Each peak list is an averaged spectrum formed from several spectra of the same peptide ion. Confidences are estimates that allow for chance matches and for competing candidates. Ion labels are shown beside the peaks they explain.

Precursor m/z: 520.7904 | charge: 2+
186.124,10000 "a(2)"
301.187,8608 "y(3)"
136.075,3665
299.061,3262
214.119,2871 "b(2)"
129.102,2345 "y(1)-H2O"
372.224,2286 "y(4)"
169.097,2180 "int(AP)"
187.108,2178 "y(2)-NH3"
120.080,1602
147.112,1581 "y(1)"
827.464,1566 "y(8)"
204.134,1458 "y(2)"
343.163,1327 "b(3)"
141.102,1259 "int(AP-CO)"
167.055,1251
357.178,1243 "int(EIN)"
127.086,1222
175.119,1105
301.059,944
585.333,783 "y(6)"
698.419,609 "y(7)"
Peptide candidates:
1. NVEINVAPGK (0.99)
Molecular formula: C45H77N13O15 | Bond coverage: 7 of 9 | Protein: Keratin, type I cytoskeletal 9 (KRT9, P35527) | Location: 308-317 | Order not fixed by the main ion series: N1-V2, N5-V6

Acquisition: Organism(s): Homo sapiens. The data were collected using HCD fragmentation.